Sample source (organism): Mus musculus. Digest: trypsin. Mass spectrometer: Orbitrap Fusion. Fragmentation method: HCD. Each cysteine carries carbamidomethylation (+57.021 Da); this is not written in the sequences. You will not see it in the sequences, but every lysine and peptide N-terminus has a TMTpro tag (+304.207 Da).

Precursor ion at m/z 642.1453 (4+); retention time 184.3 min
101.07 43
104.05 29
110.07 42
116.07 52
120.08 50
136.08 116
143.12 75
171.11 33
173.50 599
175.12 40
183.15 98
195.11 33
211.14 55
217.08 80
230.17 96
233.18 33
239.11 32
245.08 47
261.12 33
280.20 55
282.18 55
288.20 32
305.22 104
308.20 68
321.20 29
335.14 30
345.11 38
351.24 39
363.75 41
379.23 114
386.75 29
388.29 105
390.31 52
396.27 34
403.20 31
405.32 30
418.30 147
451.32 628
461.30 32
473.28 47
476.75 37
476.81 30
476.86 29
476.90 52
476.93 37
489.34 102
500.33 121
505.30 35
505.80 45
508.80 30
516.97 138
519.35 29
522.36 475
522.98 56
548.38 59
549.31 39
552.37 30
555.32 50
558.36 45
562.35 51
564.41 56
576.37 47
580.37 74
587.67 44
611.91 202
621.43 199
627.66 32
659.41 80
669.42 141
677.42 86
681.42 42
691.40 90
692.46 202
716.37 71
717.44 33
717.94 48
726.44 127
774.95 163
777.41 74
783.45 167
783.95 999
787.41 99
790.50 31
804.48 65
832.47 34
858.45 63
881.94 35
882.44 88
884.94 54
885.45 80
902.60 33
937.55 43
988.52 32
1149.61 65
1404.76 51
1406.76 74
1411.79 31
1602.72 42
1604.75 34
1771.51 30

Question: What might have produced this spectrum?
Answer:
- IASTLKDNDPPIAVAK	99%

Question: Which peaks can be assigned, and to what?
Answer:
y1	451.32
y2	522.36
y3	621.43
y4	692.46
y6	902.60
y7^2	500.33
b1	418.30
b2	489.34
b3	576.37
b4	677.42
b5	790.50
b6^2	611.91
b7^2	669.42
b8^2	726.44
b9^2	783.95
b12^2	937.55
b3-H2O	558.36
b4-H2O	659.41
b8-H2O^2	717.44
b9-H2O^2	774.95
a1	390.31
a3	548.38
internal AV-CO	143.12
internal AV	171.11
internal PI-CO	183.15
internal PP	195.11
internal PI	211.14
internal PIA	282.18
internal PPI	308.20
internal DND	345.11
internal PPIA	379.23
internal KDND	777.41
whole tag	305.22
b8-H2O^2 isotope	717.94

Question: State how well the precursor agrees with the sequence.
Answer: Calculated m/z 642.1413 implies an error of +6.3 ppm.

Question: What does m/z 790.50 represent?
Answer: The ion b5 gives the peak at m/z 790.50; it corresponds to the first 5 residues (IASTL), charge 1+.